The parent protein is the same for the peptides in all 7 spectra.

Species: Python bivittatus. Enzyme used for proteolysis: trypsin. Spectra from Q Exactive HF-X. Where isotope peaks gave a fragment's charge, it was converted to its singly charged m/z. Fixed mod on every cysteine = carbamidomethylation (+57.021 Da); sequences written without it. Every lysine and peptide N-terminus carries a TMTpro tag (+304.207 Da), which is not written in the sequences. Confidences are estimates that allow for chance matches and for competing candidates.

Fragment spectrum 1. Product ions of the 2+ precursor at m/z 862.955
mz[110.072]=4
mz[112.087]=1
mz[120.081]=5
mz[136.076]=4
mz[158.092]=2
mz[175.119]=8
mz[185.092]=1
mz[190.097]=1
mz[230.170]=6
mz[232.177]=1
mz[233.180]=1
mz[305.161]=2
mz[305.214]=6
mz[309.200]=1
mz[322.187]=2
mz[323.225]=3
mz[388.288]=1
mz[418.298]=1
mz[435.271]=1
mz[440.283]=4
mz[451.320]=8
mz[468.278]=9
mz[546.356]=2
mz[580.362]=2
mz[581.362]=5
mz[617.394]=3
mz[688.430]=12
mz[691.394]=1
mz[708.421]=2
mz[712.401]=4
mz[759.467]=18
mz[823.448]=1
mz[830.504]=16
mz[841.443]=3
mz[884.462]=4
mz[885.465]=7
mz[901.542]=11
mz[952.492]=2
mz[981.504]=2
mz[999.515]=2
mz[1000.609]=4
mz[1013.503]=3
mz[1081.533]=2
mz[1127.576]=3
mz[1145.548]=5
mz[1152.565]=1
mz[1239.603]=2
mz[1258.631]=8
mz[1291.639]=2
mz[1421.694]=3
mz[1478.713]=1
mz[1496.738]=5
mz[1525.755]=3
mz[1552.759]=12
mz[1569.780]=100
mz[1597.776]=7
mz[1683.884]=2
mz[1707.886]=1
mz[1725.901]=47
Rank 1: YLMEGTQYLFR, 99%
Fragment annotation:
mz[110.072]=4 (?)
mz[112.087]=1 (imm R-NH3)
mz[120.081]=5 (imm F)
mz[136.076]=4 (imm Y)
mz[158.092]=2 (y1-NH3+)
mz[175.119]=8 (y1+)
mz[185.092]=1 (?)
mz[190.097]=1 (?)
mz[230.170]=6 (?)
mz[232.177]=1 (?)
mz[233.180]=1 (?)
mz[305.161]=2 (y2-NH3+)
mz[305.214]=6 (intact tag)
mz[309.200]=1 (?)
mz[322.187]=2 (y2+)
mz[323.225]=3 (?)
mz[388.288]=1 (?)
mz[418.298]=1 (?)
mz[435.271]=1 (y3+)
mz[440.283]=4 (a1+)
mz[451.320]=8 (?)
mz[468.278]=9 (b1+)
mz[546.356]=2 (?)
mz[580.362]=2 (?)
mz[581.362]=5 (b2+)
mz[617.394]=3 (?)
mz[688.430]=12 (?)
mz[691.394]=1 (?)
mz[708.421]=2 (?)
mz[712.401]=4 (b3+)
mz[759.467]=18 (?)
mz[823.448]=1 (?)
mz[830.504]=16 (?)
mz[841.443]=3 (b4+)
mz[884.462]=4 (y7+)
mz[885.465]=7 (?)
mz[901.542]=11 (?)
mz[952.492]=2 (?)
mz[981.504]=2 (b6-H2O+)
mz[999.515]=2 (b6+)
mz[1000.609]=4 (?)
mz[1013.503]=3 (y8+)
mz[1081.533]=2 (?)
mz[1127.576]=3 (b7+)
mz[1145.548]=5 (?)
mz[1152.565]=1 (?)
mz[1239.603]=2 (?)
mz[1258.631]=8 (?)
mz[1291.639]=2 (?)
mz[1421.694]=3 (?)
mz[1478.713]=1 (?)
mz[1496.738]=5 (?)
mz[1525.755]=3 (?)
mz[1552.759]=12 (?)
mz[1569.780]=100 (?)
mz[1597.776]=7 (?)
mz[1683.884]=2 (?)
mz[1707.886]=1 (?)
mz[1725.901]=47 (?)

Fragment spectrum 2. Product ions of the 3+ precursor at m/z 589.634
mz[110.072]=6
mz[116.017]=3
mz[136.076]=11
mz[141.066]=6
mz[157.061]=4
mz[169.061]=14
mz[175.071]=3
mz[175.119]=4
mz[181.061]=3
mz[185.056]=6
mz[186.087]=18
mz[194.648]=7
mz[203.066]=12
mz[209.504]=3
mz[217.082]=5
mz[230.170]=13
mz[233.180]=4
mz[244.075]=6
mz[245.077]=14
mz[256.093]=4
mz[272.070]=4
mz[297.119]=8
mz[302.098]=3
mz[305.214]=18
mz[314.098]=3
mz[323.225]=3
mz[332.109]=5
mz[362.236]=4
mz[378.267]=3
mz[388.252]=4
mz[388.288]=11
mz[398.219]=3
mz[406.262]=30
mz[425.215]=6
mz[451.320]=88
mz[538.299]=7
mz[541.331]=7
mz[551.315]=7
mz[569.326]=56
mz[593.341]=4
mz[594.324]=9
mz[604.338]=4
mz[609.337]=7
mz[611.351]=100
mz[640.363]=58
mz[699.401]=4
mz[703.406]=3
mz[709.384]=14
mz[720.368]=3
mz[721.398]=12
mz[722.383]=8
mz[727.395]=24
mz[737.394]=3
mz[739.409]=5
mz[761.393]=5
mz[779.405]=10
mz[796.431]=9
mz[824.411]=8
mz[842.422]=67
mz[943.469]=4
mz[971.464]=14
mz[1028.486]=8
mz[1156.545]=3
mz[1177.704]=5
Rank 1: TYASDEGQCK, 99%
Fragment annotation:
mz[110.072]=6 (?)
mz[116.017]=3 (?)
mz[136.076]=11 (imm Y)
mz[141.066]=6 (?)
mz[157.061]=4 (?)
mz[169.061]=14 (?)
mz[175.071]=3 (int SD-CO)
mz[175.119]=4 (?)
mz[181.061]=3 (?)
mz[185.056]=6 (int SD-H2O)
mz[186.087]=18 (int GQ)
mz[194.648]=7 (?)
mz[203.066]=12 (int SD)
mz[209.504]=3 (?)
mz[217.082]=5 (int DE-CO)
mz[230.170]=13 (?)
mz[233.180]=4 (?)
mz[244.075]=6 (?)
mz[245.077]=14 (int DE)
mz[256.093]=4 (?)
mz[272.070]=4 (?)
mz[297.119]=8 (?)
mz[302.098]=3 (int DEG)
mz[305.214]=18 (intact tag)
mz[314.098]=3 (int SDE-H2O)
mz[323.225]=3 (?)
mz[332.109]=5 (int SDE)
mz[362.236]=4 (?)
mz[378.267]=3 (a1+)
mz[388.252]=4 (?)
mz[388.288]=11 (?)
mz[398.219]=3 (?)
mz[406.262]=30 (b1+)
mz[425.215]=6 (?)
mz[451.320]=88 (y1+)
mz[538.299]=7 (?)
mz[541.331]=7 (a2+)
mz[551.315]=7 (b2-H2O+)
mz[569.326]=56 (b2+)
mz[593.341]=4 (y2-H2O+)
mz[594.324]=9 (y2-NH3+)
mz[604.338]=4 (?)
mz[609.337]=7 (?)
mz[611.351]=100 (y2+)
mz[640.363]=58 (b3+)
mz[699.401]=4 (a4+)
mz[703.406]=3 (?)
mz[709.384]=14 (b4-H2O+)
mz[720.368]=3 (?)
mz[721.398]=12 (y3-H2O+)
mz[722.383]=8 (y3-NH3+)
mz[727.395]=24 (b4+)
mz[737.394]=3 (?)
mz[739.409]=5 (y3+)
mz[761.393]=5 (?)
mz[779.405]=10 (y4-NH3+)
mz[796.431]=9 (y4+)
mz[824.411]=8 (b5-H2O+)
mz[842.422]=67 (b5+)
mz[943.469]=4 (a6+)
mz[971.464]=14 (b6+)
mz[1028.486]=8 (b7+)
mz[1156.545]=3 (b8+)
mz[1177.704]=5 (?)

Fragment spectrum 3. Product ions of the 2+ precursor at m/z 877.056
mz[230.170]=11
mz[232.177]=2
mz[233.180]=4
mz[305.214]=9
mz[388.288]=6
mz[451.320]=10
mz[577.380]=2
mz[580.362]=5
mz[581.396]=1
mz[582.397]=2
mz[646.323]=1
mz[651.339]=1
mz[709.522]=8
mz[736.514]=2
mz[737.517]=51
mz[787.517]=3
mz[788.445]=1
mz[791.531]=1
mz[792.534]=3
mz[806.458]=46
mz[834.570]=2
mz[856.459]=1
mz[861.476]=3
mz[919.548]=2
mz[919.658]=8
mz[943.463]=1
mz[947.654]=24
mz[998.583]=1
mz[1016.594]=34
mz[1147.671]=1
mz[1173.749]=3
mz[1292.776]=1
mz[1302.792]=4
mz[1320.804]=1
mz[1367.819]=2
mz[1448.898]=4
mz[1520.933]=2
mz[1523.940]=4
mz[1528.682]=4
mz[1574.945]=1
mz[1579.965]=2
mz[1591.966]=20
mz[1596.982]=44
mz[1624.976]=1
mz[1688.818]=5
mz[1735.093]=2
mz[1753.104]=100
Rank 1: KPIPEEK, 95%
Fragment annotation:
mz[230.170]=11 (?)
mz[232.177]=2 (?)
mz[233.180]=4 (?)
mz[305.214]=9 (intact tag)
mz[388.288]=6 (?)
mz[451.320]=10 (y1+)
mz[577.380]=2 (?)
mz[580.362]=5 (y2+)
mz[581.396]=1 (?)
mz[582.397]=2 (?)
mz[646.323]=1 (?)
mz[651.339]=1 (?)
mz[709.522]=8 (a1+)
mz[736.514]=2 (?)
mz[737.517]=51 (b1+)
mz[787.517]=3 (?)
mz[788.445]=1 (y4-H2O+)
mz[791.531]=1 (?)
mz[792.534]=3 (?)
mz[806.458]=46 (y4+)
mz[834.570]=2 (b2+)
mz[856.459]=1 (?)
mz[861.476]=3 (?)
mz[919.548]=2 (y5+)
mz[919.658]=8 (a3+)
mz[943.463]=1 (?)
mz[947.654]=24 (b3+)
mz[998.583]=1 (y6-H2O+)
mz[1016.594]=34 (y6+)
mz[1147.671]=1 (?)
mz[1173.749]=3 (b5+)
mz[1292.776]=1 (?)
mz[1302.792]=4 (b6+)
mz[1320.804]=1 (?)
mz[1367.819]=2 (?)
mz[1448.898]=4 (?)
mz[1520.933]=2 (?)
mz[1523.940]=4 (?)
mz[1528.682]=4 (?)
mz[1574.945]=1 (?)
mz[1579.965]=2 (?)
mz[1591.966]=20 (?)
mz[1596.982]=44 (?)
mz[1624.976]=1 (?)
mz[1688.818]=5 (?)
mz[1735.093]=2 (?)
mz[1753.104]=100 (precursor+)

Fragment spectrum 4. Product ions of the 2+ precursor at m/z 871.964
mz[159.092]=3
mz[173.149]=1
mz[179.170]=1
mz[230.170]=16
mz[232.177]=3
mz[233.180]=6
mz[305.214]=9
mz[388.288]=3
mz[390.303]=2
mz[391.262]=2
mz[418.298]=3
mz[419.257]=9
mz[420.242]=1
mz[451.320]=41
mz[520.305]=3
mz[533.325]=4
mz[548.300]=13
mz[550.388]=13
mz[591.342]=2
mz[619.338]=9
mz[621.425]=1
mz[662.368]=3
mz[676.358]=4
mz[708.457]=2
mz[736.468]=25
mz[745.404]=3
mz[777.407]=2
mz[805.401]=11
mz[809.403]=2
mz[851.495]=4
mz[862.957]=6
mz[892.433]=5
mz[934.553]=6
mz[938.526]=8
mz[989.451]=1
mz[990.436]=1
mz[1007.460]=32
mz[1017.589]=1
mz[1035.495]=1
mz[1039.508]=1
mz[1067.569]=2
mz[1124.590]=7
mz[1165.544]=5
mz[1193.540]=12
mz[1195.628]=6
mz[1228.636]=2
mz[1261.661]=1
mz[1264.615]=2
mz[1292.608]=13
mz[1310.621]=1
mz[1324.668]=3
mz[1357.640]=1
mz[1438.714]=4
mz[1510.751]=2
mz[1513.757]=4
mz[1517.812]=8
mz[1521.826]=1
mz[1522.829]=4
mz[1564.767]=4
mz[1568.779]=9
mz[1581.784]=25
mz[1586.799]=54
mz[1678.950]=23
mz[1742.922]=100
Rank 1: NEAGESDWVK, 99%
Fragment annotation:
mz[159.092]=3 (imm W)
mz[173.149]=1 (?)
mz[179.170]=1 (?)
mz[230.170]=16 (?)
mz[232.177]=3 (?)
mz[233.180]=6 (?)
mz[305.214]=9 (intact tag)
mz[388.288]=3 (?)
mz[390.303]=2 (?)
mz[391.262]=2 (a1+)
mz[418.298]=3 (?)
mz[419.257]=9 (b1+)
mz[420.242]=1 (?)
mz[451.320]=41 (y1+)
mz[520.305]=3 (a2+)
mz[533.325]=4 (?)
mz[548.300]=13 (b2+)
mz[550.388]=13 (y2+)
mz[591.342]=2 (a3+)
mz[619.338]=9 (b3+)
mz[621.425]=1 (?)
mz[662.368]=3 (?)
mz[676.358]=4 (b4+)
mz[708.457]=2 (?)
mz[736.468]=25 (y3+)
mz[745.404]=3 (?)
mz[777.407]=2 (a5+)
mz[805.401]=11 (b5+)
mz[809.403]=2 (?)
mz[851.495]=4 (y4+)
mz[862.957]=6 (precursor-H2O++)
mz[892.433]=5 (b6+)
mz[934.553]=6 (?)
mz[938.526]=8 (y5+)
mz[989.451]=1 (b7-H2O+)
mz[990.436]=1 (b7-NH3+)
mz[1007.460]=32 (b7+)
mz[1017.589]=1 (?)
mz[1035.495]=1 (?)
mz[1039.508]=1 (?)
mz[1067.569]=2 (y6+)
mz[1124.590]=7 (y7+)
mz[1165.544]=5 (a8+)
mz[1193.540]=12 (b8+)
mz[1195.628]=6 (y8+)
mz[1228.636]=2 (?)
mz[1261.661]=1 (?)
mz[1264.615]=2 (a9+)
mz[1292.608]=13 (b9+)
mz[1310.621]=1 (?)
mz[1324.668]=3 (y9+)
mz[1357.640]=1 (?)
mz[1438.714]=4 (?)
mz[1510.751]=2 (?)
mz[1513.757]=4 (?)
mz[1517.812]=8 (?)
mz[1521.826]=1 (?)
mz[1522.829]=4 (?)
mz[1564.767]=4 (?)
mz[1568.779]=9 (?)
mz[1581.784]=25 (?)
mz[1586.799]=54 (?)
mz[1678.950]=23 (?)
mz[1742.922]=100 (precursor+)

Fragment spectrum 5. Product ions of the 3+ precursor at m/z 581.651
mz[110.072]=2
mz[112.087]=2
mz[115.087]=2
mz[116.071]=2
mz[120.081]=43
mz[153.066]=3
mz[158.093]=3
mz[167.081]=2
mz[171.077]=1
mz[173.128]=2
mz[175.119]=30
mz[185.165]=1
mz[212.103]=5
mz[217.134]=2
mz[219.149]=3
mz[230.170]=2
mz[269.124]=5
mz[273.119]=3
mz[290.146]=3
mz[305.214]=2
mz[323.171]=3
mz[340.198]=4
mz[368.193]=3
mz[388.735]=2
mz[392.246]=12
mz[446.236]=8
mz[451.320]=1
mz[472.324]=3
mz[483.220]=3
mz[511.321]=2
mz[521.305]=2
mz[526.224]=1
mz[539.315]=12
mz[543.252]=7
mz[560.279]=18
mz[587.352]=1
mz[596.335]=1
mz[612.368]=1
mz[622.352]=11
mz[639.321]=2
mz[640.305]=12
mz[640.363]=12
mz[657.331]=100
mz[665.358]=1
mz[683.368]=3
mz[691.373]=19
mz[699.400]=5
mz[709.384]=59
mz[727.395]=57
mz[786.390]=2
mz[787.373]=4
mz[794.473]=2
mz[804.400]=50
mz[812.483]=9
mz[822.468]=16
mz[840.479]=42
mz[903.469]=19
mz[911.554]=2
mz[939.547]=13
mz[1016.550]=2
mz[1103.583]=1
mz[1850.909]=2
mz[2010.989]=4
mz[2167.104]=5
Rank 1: SFTSLVFPNGVDR, 99%
Fragment annotation:
mz[110.072]=2 (?)
mz[112.087]=2 (imm R-NH3)
mz[115.087]=2 (?)
mz[116.071]=2 (?)
mz[120.081]=43 (imm F)
mz[153.066]=3 (?)
mz[158.093]=3 (y1-NH3+)
mz[167.081]=2 (?)
mz[171.077]=1 (?)
mz[173.128]=2 (?)
mz[175.119]=30 (y1+)
mz[185.165]=1 (?)
mz[212.103]=5 (int PN)
mz[217.134]=2 (?)
mz[219.149]=3 (?)
mz[230.170]=2 (?)
mz[269.124]=5 (int PNG)
mz[273.119]=3 (y2-NH3+)
mz[290.146]=3 (y2+)
mz[305.214]=2 (intact tag)
mz[323.171]=3 (?)
mz[340.198]=4 (?)
mz[368.193]=3 (int PNGV)
mz[388.735]=2 (?)
mz[392.246]=12 (b1+)
mz[446.236]=8 (y4+)
mz[451.320]=1 (?)
mz[472.324]=3 (?)
mz[483.220]=3 (int PNGVD)
mz[511.321]=2 (a2+)
mz[521.305]=2 (b2-H2O+)
mz[526.224]=1 (?)
mz[539.315]=12 (b2+)
mz[543.252]=7 (y5-NH3+)
mz[560.279]=18 (y5+)
mz[587.352]=1 (?)
mz[596.335]=1 (?)
mz[612.368]=1 (a3+)
mz[622.352]=11 (b3-H2O+)
mz[639.321]=2 (y6-H2O+)
mz[640.305]=12 (y6-NH3+)
mz[640.363]=12 (b3+)
mz[657.331]=100 (y6+)
mz[665.358]=1 (?)
mz[683.368]=3 (?)
mz[691.373]=19 (?)
mz[699.400]=5 (a4+)
mz[709.384]=59 (b4-H2O+)
mz[727.395]=57 (b4+)
mz[786.390]=2 (y7-H2O+)
mz[787.373]=4 (y7-NH3+)
mz[794.473]=2 (?)
mz[804.400]=50 (y7+)
mz[812.483]=9 (a5+)
mz[822.468]=16 (b5-H2O+)
mz[840.479]=42 (b5+)
mz[903.469]=19 (y8+)
mz[911.554]=2 (a6+)
mz[939.547]=13 (b6+)
mz[1016.550]=2 (y9+)
mz[1103.583]=1 (y10+)
mz[1850.909]=2 (?)
mz[2010.989]=4 (?)
mz[2167.104]=5 (?)

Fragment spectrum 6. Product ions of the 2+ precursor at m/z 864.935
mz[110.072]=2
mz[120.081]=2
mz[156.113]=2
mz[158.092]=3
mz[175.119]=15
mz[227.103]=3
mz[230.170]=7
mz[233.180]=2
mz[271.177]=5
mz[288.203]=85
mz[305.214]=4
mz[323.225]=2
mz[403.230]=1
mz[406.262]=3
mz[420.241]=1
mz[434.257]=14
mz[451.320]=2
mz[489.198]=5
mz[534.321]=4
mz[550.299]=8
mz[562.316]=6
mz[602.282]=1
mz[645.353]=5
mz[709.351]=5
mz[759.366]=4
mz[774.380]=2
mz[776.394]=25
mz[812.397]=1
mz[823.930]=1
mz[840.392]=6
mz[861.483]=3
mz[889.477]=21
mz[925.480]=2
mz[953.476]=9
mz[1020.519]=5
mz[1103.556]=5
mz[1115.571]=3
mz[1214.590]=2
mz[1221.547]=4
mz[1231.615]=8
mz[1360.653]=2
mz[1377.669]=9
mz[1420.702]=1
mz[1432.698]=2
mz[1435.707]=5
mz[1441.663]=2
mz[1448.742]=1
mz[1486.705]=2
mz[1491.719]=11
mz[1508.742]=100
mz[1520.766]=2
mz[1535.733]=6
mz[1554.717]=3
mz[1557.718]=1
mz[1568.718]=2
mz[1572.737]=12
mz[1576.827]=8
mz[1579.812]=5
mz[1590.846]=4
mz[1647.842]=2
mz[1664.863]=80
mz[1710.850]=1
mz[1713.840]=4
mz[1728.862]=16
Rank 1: EQM(ox)MLPEFDLR, 99%
Fragment annotation:
mz[110.072]=2 (?)
mz[120.081]=2 (imm F)
mz[156.113]=2 (?)
mz[158.092]=3 (y1-NH3+)
mz[175.119]=15 (y1+)
mz[227.103]=3 (?)
mz[230.170]=7 (?)
mz[233.180]=2 (?)
mz[271.177]=5 (y2-NH3+)
mz[288.203]=85 (y2+)
mz[305.214]=4 (intact tag)
mz[323.225]=2 (?)
mz[403.230]=1 (y3+)
mz[406.262]=3 (a1+)
mz[420.241]=1 (?)
mz[434.257]=14 (b1+)
mz[451.320]=2 (?)
mz[489.198]=5 (int PEFD)
mz[534.321]=4 (a2+)
mz[550.299]=8 (y4+)
mz[562.316]=6 (b2+)
mz[602.282]=1 (int PEFDL)
mz[645.353]=5 (b3-CH4SO+)
mz[709.351]=5 (b3+)
mz[759.366]=4 (y6-NH3+)
mz[774.380]=2 (?)
mz[776.394]=25 (y6+)
mz[812.397]=1 (a4+)
mz[823.930]=1 (?)
mz[840.392]=6 (b4+)
mz[861.483]=3 (?)
mz[889.477]=21 (y7+)
mz[925.480]=2 (a5+)
mz[953.476]=9 (b5+)
mz[1020.519]=5 (y8+)
mz[1103.556]=5 (y9-CH4SO+)
mz[1115.571]=3 (b7-CH4SO+)
mz[1214.590]=2 (?)
mz[1221.547]=4 (?)
mz[1231.615]=8 (y10-CH4SO+)
mz[1360.653]=2 (?)
mz[1377.669]=9 (b9-CH4SO+)
mz[1420.702]=1 (?)
mz[1432.698]=2 (?)
mz[1435.707]=5 (?)
mz[1441.663]=2 (b9+)
mz[1448.742]=1 (?)
mz[1486.705]=2 (?)
mz[1491.719]=11 (?)
mz[1508.742]=100 (?)
mz[1520.766]=2 (?)
mz[1535.733]=6 (?)
mz[1554.717]=3 (?)
mz[1557.718]=1 (?)
mz[1568.718]=2 (?)
mz[1572.737]=12 (?)
mz[1576.827]=8 (?)
mz[1579.812]=5 (?)
mz[1590.846]=4 (?)
mz[1647.842]=2 (?)
mz[1664.863]=80 (?)
mz[1710.850]=1 (?)
mz[1713.840]=4 (?)
mz[1728.862]=16 (precursor+)

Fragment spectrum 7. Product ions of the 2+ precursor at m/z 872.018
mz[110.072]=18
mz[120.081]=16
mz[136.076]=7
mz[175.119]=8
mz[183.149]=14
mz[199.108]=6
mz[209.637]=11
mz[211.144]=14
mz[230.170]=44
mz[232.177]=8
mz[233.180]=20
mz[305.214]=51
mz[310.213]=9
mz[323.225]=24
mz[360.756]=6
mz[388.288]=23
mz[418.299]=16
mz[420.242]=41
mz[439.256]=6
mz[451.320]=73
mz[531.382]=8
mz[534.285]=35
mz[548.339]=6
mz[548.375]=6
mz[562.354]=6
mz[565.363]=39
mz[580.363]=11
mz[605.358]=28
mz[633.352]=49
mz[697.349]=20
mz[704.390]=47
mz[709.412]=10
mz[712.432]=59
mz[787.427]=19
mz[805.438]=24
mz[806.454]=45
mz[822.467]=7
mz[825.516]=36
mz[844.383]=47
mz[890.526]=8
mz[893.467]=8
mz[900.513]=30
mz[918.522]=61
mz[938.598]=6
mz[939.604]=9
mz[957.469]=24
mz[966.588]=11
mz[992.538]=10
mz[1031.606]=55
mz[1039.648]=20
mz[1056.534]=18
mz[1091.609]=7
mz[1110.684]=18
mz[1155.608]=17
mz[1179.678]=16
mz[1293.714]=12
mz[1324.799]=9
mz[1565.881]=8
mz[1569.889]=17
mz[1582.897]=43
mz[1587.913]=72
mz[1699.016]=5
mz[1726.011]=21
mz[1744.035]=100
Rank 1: DNVATLIFNK, 99%
Fragment annotation:
mz[110.072]=18 (?)
mz[120.081]=16 (imm F)
mz[136.076]=7 (?)
mz[175.119]=8 (?)
mz[183.149]=14 (?)
mz[199.108]=6 (?)
mz[209.637]=11 (?)
mz[211.144]=14 (?)
mz[230.170]=44 (?)
mz[232.177]=8 (?)
mz[233.180]=20 (?)
mz[305.214]=51 (intact tag)
mz[310.213]=9 (?)
mz[323.225]=24 (?)
mz[360.756]=6 (?)
mz[388.288]=23 (?)
mz[418.299]=16 (?)
mz[420.242]=41 (b1+)
mz[439.256]=6 (?)
mz[451.320]=73 (y1+)
mz[531.382]=8 (?)
mz[534.285]=35 (b2+)
mz[548.339]=6 (y2-NH3+)
mz[548.375]=6 (?)
mz[562.354]=6 (?)
mz[565.363]=39 (y2+)
mz[580.363]=11 (?)
mz[605.358]=28 (a3+)
mz[633.352]=49 (b3+)
mz[697.349]=20 (?)
mz[704.390]=47 (b4+)
mz[709.412]=10 (?)
mz[712.432]=59 (y3+)
mz[787.427]=19 (b5-H2O+)
mz[805.438]=24 (b5+)
mz[806.454]=45 (?)
mz[822.467]=7 (?)
mz[825.516]=36 (y4+)
mz[844.383]=47 (?)
mz[890.526]=8 (a6+)
mz[893.467]=8 (?)
mz[900.513]=30 (b6-H2O+)
mz[918.522]=61 (b6+)
mz[938.598]=6 (y5+)
mz[939.604]=9 (?)
mz[957.469]=24 (?)
mz[966.588]=11 (?)
mz[992.538]=10 (?)
mz[1031.606]=55 (b7+)
mz[1039.648]=20 (y6+)
mz[1056.534]=18 (?)
mz[1091.609]=7 (?)
mz[1110.684]=18 (y7+)
mz[1155.608]=17 (?)
mz[1179.678]=16 (?)
mz[1293.714]=12 (?)
mz[1324.799]=9 (?)
mz[1565.881]=8 (?)
mz[1569.889]=17 (?)
mz[1582.897]=43 (?)
mz[1587.913]=72 (?)
mz[1699.016]=5 (?)
mz[1726.011]=21 (?)
mz[1744.035]=100 (?)

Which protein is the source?
Titin (TTN, A0A9F5I8Y1).